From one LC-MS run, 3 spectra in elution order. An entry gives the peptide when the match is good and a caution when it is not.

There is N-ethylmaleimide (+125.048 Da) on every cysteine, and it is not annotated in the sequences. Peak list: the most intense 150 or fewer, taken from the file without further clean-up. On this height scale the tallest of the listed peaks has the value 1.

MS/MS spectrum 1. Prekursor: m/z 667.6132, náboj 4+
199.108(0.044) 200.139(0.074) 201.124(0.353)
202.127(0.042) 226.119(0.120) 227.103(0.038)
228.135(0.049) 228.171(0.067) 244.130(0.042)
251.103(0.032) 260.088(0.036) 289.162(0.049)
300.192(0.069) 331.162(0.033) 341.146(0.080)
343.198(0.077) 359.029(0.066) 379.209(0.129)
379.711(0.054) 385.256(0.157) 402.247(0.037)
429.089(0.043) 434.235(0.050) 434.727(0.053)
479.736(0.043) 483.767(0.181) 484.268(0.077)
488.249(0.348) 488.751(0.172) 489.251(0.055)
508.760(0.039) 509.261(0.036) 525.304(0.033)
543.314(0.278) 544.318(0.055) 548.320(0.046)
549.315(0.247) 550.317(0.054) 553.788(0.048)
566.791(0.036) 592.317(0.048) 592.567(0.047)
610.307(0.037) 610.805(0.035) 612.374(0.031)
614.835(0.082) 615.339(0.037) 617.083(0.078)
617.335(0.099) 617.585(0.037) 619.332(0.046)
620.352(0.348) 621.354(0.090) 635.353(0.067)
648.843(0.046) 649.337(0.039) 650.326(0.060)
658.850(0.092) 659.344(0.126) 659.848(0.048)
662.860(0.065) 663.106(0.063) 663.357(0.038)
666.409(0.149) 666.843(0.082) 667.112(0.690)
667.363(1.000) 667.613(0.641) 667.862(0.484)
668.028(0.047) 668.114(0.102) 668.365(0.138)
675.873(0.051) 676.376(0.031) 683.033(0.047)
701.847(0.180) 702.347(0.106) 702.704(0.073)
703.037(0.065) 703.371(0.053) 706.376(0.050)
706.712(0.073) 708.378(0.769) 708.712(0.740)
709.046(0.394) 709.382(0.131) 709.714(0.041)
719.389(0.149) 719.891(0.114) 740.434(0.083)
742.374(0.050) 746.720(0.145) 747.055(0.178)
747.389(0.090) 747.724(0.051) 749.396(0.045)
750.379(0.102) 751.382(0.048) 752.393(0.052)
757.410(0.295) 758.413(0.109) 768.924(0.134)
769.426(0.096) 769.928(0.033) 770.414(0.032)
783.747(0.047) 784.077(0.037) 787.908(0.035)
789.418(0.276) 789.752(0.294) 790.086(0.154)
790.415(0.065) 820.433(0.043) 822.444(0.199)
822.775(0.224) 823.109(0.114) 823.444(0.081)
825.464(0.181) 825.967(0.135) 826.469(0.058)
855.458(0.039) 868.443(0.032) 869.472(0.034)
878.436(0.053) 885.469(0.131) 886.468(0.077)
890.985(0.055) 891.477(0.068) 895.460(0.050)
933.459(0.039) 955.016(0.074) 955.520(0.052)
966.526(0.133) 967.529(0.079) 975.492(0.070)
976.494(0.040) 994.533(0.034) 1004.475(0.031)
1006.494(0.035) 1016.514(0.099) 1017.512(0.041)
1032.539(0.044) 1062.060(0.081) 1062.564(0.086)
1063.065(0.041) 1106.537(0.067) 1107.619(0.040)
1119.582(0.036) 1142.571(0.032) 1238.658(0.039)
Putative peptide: SLVKDPQVRPTTDVLMQHAFINR selected as M+2 (confidence 0.99)
Modifications: none
Theoretical neutral mass: 2664.4170 Da
Explained intensity: 72%
Bond coverage: 13 of 22
Explained peaks: precursor++++ iso1 (667.363); y18+++ (708.378); y18+++ iso1 (708.712); precursor++++ (667.112); precursor++++ iso2 (667.613); precursor++++ iso3 (667.862); y18+++ iso2 (709.046); b2 (201.124); y5 (620.352); y6 (757.410); y20+++ iso1 (789.752); b5 (543.314); y20+++ (789.418); y4 (549.315); y21+++ iso1 (822.775); y21+++ (822.444); b15++ (825.464); y19+++ iso1 (747.055); y20+++ iso2 (790.086); b13++ (719.389); y19+++ (746.720); b15++ iso1 (825.967); b14++ (768.924); y18+++ iso3 (709.382); y7 (885.469); y6++ (379.209); int. PQ (226.119); y21+++ iso2 (823.109); b13++ iso1 (719.891); y6 iso1 (758.413); y8 (1016.514); y21++++ iso1 (617.335); b14++ iso1 (769.426); y19+++ iso2 (747.389); y5 iso1 (621.354); y18++ iso1 (1062.564); y10++ (614.835); y18++ (1062.060); y21+++ iso3 (823.444); int. DPQ (341.146); y21++++ (617.083); int. VKD (343.198); y7 iso1 (886.468); b17++ (955.016); int. QV-CO (200.139); b19+++ iso1 (706.712); b3 (300.192); int. VK (228.171); y20+++ iso3 (790.415); precursor-NH3++++ (662.860); precursor-NH3++++ iso1 (663.106); b15++ iso2 (826.469); b5 iso1 (544.318); b16++ (890.985); y6++ iso1 (379.711); y4 iso1 (550.317); y7-NH3++ (434.727); b17++ iso1 (955.520); y19+++ iso3 (747.724); b19+++ (706.376); y2 (289.162); int. QV (228.135); y20++++ (592.317); y20++++ iso1 (592.567); int. PT (199.108); int. KD (244.130); b2 iso1 (202.127); y18++ iso2 (1063.065); y8 iso1 (1017.512); y8++ (508.760); precursor-NH3++++ iso2 (663.357); y3 (402.247); y10++ iso1 (615.339); y21++++ iso2 (617.585); y19++ (1119.582); y8++ iso1 (509.261); b14++ iso2 (769.928); b5-H2O (525.304); y7-NH3 (868.443)

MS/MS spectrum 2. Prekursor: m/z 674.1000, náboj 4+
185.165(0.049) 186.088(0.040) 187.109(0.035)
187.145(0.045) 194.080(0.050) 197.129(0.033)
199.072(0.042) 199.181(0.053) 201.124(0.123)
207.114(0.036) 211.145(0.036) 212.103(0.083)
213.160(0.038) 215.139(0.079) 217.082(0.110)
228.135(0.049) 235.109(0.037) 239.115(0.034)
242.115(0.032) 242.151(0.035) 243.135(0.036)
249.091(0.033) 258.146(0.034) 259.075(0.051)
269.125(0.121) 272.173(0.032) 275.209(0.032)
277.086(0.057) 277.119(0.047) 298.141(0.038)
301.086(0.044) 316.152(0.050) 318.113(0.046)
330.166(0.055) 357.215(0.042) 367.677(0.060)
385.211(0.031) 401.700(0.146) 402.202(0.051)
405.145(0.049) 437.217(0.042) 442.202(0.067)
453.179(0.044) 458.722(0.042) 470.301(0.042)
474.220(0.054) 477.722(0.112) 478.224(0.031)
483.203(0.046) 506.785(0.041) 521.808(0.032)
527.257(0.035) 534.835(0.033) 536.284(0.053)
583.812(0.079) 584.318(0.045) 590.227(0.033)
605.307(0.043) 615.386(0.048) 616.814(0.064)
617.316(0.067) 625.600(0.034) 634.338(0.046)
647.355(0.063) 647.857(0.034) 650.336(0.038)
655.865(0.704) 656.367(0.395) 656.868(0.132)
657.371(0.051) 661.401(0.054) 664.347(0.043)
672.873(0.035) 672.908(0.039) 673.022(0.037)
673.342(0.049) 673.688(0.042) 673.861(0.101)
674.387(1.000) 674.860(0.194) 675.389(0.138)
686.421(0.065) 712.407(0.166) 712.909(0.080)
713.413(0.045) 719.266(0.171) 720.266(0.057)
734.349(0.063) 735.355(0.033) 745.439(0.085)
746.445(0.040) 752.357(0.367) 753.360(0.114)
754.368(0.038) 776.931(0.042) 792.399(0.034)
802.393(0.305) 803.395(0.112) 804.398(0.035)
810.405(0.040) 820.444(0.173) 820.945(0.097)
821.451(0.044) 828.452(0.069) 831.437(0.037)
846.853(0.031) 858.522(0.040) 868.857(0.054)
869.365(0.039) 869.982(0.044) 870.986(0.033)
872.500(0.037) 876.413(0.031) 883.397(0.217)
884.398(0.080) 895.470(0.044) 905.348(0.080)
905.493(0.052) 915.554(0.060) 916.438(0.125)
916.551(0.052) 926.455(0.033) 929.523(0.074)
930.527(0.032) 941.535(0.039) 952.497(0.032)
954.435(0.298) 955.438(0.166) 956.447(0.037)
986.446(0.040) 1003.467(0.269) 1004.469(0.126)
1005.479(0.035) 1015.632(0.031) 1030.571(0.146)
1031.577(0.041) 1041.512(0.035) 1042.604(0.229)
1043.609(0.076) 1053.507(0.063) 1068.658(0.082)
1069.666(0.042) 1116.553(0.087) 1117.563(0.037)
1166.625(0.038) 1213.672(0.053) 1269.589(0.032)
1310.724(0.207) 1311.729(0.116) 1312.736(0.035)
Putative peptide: HGLEVSEMAVSELPGNPNAVWTVKK selected as M+1 (confidence 0.99)
Modifications: none
Theoretical neutral mass: 2691.3690 Da
Explained intensity: 47%
Bond coverage: 13 of 24
Explained peaks: y12++ (655.865); y12++ iso1 (656.367); b7 (752.357); b9 (954.435); y9 (1042.604); b8 (883.397); y12 (1310.724); y15++ (820.444); b9 iso1 (955.438); y13++ (712.407); y12++ iso2 (656.868); int. TV (201.124); int. PGN (269.125); y12 iso1 (1311.729); b7 iso1 (753.360); b9++ (477.722); int. SE (217.082); y15++ iso1 (820.945); int. NP (212.103); y13++ iso1 (712.909); b8 iso1 (884.398); int. LE-CO (215.139); y9 iso1 (1043.609); b8++ (442.202); y12-NH3++ (647.355); b7-H2O (734.349); b10 (1053.507); b7-H2O++ (367.677); int. SEL (330.166); y5 (661.401); y11 (1213.672); b5 (536.284); y17++ (905.493); y12++ iso3 (657.371); int. EVS (316.152); y13++ iso2 (713.413); y16++ (869.982); y15++ iso2 (821.451); b6-H2O (605.307); b4 (437.217); int. SE-H2O (199.072); y14++ (776.931); int. NA (186.088); b7 iso2 (754.368); int. EVS-H2O (298.141); b9 iso2 (956.447); int. LE (243.135); int. LP (211.145); b10++ (527.257); int. VS (187.109); y12 iso2 (1312.736); y12-NH3++ iso1 (647.857); int. AVS (258.146); b7-H2O iso1 (735.355); b12 (1269.589); y9++ (521.808); y2 (275.209); b9++ iso1 (478.224)

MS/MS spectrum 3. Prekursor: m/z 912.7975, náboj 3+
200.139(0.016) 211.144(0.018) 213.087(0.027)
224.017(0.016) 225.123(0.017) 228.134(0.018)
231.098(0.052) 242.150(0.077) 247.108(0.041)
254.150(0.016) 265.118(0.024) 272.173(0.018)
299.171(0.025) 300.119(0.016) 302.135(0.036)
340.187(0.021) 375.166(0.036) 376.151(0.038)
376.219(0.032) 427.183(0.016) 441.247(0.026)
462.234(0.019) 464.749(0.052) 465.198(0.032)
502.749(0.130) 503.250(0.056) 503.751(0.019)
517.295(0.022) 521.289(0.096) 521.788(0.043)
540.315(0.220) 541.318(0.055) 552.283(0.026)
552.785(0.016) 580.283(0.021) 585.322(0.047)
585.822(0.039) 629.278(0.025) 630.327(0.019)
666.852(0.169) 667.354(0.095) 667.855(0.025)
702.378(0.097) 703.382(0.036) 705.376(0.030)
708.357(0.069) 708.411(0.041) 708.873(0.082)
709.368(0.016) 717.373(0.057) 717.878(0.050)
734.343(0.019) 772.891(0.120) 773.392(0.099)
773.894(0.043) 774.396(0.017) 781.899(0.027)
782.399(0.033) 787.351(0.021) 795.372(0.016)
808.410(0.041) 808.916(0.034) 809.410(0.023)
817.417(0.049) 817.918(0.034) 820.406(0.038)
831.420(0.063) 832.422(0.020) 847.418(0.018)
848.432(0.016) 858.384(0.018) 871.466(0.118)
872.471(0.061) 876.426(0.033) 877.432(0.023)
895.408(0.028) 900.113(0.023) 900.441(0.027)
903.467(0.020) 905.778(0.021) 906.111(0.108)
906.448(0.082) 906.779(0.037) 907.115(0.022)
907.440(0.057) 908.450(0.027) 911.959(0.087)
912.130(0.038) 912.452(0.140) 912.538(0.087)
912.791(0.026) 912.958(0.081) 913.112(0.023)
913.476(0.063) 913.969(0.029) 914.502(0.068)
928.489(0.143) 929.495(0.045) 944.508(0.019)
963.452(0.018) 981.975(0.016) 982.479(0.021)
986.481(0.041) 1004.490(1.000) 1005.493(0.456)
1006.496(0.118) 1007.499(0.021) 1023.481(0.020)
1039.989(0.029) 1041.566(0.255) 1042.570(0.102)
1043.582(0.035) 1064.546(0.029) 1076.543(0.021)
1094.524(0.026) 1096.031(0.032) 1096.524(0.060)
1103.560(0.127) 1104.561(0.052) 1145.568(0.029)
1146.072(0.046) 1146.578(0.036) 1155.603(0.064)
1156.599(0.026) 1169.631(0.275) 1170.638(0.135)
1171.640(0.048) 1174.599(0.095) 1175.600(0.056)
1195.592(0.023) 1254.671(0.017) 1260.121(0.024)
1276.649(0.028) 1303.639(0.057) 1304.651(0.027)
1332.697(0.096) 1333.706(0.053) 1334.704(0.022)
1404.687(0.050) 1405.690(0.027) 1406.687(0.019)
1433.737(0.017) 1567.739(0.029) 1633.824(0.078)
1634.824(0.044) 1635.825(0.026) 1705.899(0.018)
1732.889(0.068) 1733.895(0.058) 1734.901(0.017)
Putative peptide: [Acetyl]-RLEVPAYGLQYTEAVPSDSLESAAK (confidence 0.50) / anything else (confidence 0.50)
Explained peaks: y10 (1004.490); y10 iso1 (1005.493); b10 (1169.631); b9 (1041.566); b4 (540.315); b11++ (666.852); b8 (928.489); b10 iso1 (1170.638); y10++ (502.749); y11 (1103.560); b13-H2O++ (772.891); b7 (871.466); y10 iso2 (1006.496); b9 iso1 (1042.570); b13-H2O++ iso1 (773.392); b9++ (521.289); b11 (1332.697); y12 (1174.599); b11++ iso1 (667.354); b14 (1633.824); int. LQ (242.150); b15 (1732.889); b7 iso1 (872.471); b15 iso1 (1733.895); y9 (907.440); y13 (1303.639); b12++ (717.373); y10++ iso1 (503.250); y12 iso1 (1175.600); b4 iso1 (541.318); b11 iso1 (1333.706); y11 iso1 (1104.561); int. TE (231.098); b8++ (464.749); b12++ iso1 (717.878); y14 (1404.687); b14++ (817.417); b10 iso2 (1171.640); b10++ (585.322); b8 iso1 (929.495); b14 iso1 (1634.824); b13-H2O++ iso2 (773.894); b9++ iso1 (521.788); y10-H2O (986.481); b14-H2O++ (808.410); b6 (708.411); int. YT-H2O (247.108); b10++ iso1 (585.822); y8 (820.406); int. TEA (302.135); b9 iso2 (1043.582); b14-H2O++ iso1 (808.916); b14++ iso1 (817.918); b13++ iso1 (782.399); int. YTEA (465.198); y4 (376.219); y7 (705.376); y15 (1567.739); y9 iso1 (908.450); b13++ (781.899); int. TE-H2O (213.087); y14 iso1 (1405.690); y13 iso1 (1304.651); precursor+++ (912.791); b14 iso2 (1635.825); b3 (441.247); y11++ (552.283); b11++ iso2 (667.855); int. GLQ (299.171); int. PSDSLE (629.278); b23++ (1260.121); int. YT (265.118); b11 iso2 (1334.704); y10 iso3 (1007.499); y10++ iso2 (503.751); int. PAYGLQ (630.327); int. YGLQ (462.234); y14 iso2 (1406.687); b15 iso2 (1734.901); b13-H2O++ iso3 (774.396); b12 (1433.737); y2-H2O (200.139); int. PSD (300.119); y11++ iso1 (552.785)

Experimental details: Organism of origin: Drosophila melanogaster. Conditions of this sample: strain: S2R+; material: cells; genotype: control knockdown (lacZ dsRNA). The enzyme used for digestion was trypsin. Spectra were recorded on Q Exactive Plus using HCD fragmentation.